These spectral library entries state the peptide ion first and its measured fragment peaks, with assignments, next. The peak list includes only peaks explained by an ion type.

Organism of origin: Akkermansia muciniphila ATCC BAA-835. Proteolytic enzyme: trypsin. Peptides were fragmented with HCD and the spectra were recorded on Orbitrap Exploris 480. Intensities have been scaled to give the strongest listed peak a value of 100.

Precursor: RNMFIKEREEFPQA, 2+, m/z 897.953
101.0712(5%) = imm. Q
271.1530(4%) = b2
298.1381(3%) = y3-NH3
315.1660(16%) = y3
462.2314(6%) = y4
658.8274(4%) = b10-NH3(2+)
662.3505(4%) = b5
667.3398(23%) = b10(2+)
732.3602(4%) = b11-NH3(2+)
740.8708(12%) = b11(2+)
741.3773(17%) = b11(2+) iso1
789.3931(4%) = b12(2+)
790.4415(4%) = b6
853.4299(8%) = b13(2+)
853.9284(10%) = b13(2+) iso1
876.4370(13%) = y7
888.9459(10%) = precursor-H2O(2+)
889.4406(80%) = precursor-NH3(2+)
889.9386(100%) = precursor-NH3(2+) iso1
1005.4500(6%) = y8
1133.5544(3%) = y9
1463.7129(7%) = b11-NH3
Match probability: 0.99

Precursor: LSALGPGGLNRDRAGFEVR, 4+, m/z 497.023
173.1284(14%) = a2
175.1189(11%) = y1
183.1127(11%) = b2-H2O
201.1236(11%) = b2
254.1498(15%) = b3-H2O
272.1599(5%) = b3
274.1871(26%) = y2
417.7328(10%) = y7(2+)
439.2293(8%) = internal-PGGLN
515.2735(26%) = y14(3+)
534.2814(74%) = y15(3+)
571.9767(42%) = y16(3+)
595.6553(82%) = y17(3+)
624.6658(100%) = y18(3+)
678.3574(3%) = y6
686.8599(3%) = y12-NH3(2+)
715.3673(9%) = y13-NH3(2+)
763.8926(6%) = y14-NH3(2+)
792.4065(17%) = y15-NH3(2+)
848.9518(3%) = y16-NH3(2+)
Match probability: 0.99